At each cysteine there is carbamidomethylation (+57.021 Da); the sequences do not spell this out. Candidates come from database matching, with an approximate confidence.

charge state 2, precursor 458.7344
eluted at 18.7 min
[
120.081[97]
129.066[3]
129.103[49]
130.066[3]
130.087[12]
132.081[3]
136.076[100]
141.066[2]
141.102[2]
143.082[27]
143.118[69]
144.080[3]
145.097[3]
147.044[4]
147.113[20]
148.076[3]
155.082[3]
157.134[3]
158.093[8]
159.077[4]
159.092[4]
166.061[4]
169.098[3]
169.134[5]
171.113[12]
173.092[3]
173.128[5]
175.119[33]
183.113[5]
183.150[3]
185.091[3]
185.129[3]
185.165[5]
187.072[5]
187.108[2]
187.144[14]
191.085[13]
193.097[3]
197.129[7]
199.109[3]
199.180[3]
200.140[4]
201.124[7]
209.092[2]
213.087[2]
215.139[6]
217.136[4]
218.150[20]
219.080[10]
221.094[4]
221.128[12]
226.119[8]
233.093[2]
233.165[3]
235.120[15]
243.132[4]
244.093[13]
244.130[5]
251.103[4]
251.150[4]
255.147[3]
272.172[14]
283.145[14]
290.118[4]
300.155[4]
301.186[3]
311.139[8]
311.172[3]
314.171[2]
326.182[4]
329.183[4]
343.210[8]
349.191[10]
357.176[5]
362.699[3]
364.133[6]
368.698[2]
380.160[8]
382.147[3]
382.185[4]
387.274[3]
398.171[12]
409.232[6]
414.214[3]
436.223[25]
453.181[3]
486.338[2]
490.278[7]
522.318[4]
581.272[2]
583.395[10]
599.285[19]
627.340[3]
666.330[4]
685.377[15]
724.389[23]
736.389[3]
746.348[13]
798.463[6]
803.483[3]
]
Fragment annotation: 120.081 immonium F, 129.103 y1-H2O, 130.087 y1-NH3, 136.076 immonium Y, 143.118 a2, 147.113 y1, 171.113 b2, 191.085 int(SM-CO), 200.140 y2-H2O, 201.124 y2-NH3, 218.150 y2, 219.080 int(SM), 233.093 int(YS-H2O), 251.103 int(YS), 283.145 int(FY-CO), 290.118 int(SMA), 311.139 int(FY), 349.191 y3, 380.160 int(FYS-H2O), 398.171 int(FYS), 436.223 y4, 453.181 int(YSMA), 581.272 y5-H2O, 599.285 y5, 746.348 y6
ID: GLFYSMAK - 99%
Chemical formula: C43H65N9O11S | Monoisotopic mass: 915.4524 Da | Precursor mass error: +2.0 ppm | Protein match: Multidrug resistance-associated protein 1 (ABCC1, P33527) | Protein's organism: Homo sapiens | Order taken from the database: G1-L2

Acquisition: The specimen is from Homo sapiens. Sample conditions: strain: Panc-1; material: pancreatic ductal adenocarcinoma cells; treatment: pull-down with bait Flag-PAI-1; extract: anti-Flag immunoprecipitate. The proteins were cleaved with trypsin. Acquired on Q Exactive Plus with HCD.